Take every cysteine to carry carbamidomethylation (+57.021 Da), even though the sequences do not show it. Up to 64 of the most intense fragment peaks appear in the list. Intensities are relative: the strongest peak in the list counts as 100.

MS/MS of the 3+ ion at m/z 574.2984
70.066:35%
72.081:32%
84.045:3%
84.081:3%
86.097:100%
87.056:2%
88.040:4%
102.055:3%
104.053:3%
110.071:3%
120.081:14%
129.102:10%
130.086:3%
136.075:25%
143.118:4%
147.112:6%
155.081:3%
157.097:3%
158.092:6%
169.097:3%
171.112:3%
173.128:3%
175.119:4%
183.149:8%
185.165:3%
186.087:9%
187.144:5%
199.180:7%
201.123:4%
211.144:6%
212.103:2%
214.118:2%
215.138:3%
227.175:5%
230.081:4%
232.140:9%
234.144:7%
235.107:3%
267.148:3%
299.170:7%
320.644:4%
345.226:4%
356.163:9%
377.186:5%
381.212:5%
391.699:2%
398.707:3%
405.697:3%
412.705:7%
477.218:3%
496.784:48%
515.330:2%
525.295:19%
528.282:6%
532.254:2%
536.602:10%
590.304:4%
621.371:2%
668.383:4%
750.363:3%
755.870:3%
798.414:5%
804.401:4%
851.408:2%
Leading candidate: LPGQGHYAVGNVFFSK - 99%
Mods: none
Formula: C81H117N21O21
Calculated monoisotopic mass: 1719.8733 Da
Precursor mass error: +0.0 ppm
Explained intensity: 66%
Backbone bonds with an ion: 10 of 15
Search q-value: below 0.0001
Organism: Cryptococcus neoformans
Neutral mass: 1719.873 Da
Residues whose order the peaks leave open: G3-H6, G10-V12
Matched peaks: 70.066: immonium P; 72.081: immonium V; 84.045: immonium Q-NH3; 84.081: immonium K-NH3; 86.097: immonium L/I; 87.056: immonium N; 110.071: immonium H; 120.081: immonium F; 129.102: y1-H2O+; 130.086: y1-NH3+; 136.075: immonium Y; 143.118: internal AV-CO; 147.112: y1+; 155.081: internal PG; 157.097: internal VG; 158.092: internal GQ-CO; 171.112: internal AV; 183.149: a2+; 186.087: internal GQ; 211.144: b2+; 214.118: internal NV; 234.144: y2+; 235.107: internal YA; 377.186: b7++; 381.212: y3+; 412.705: b8++; 477.218: internal PGQGH; 528.282: y4+; 536.602: y15+++; 590.304: b6+; 755.870: y14++; 798.414: y7+; 804.401: y15++

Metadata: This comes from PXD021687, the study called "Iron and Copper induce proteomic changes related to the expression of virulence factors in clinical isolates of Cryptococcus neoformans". Species sampled: Cryptococcus neoformans VNI. The study asks how combined iron and copper exposure changes the cytoplasmic proteome of two clinical isolates of Cryptococcus neoformans var. grubii VNI with high and low pathogenicity. Each isolate was grown in minimal medium with or without 50 µM iron plus 500 µM copper, in four biological replicates, and the conditions were compared by label-free quantitative proteomics. Conditions of this sample: strain: clinical isolate 2807 (VNI); material: cytoplasmic protein extract of yeast cells; medium: minimal medium. Digestion protease: trypsin. Acquired on Q Exactive HF.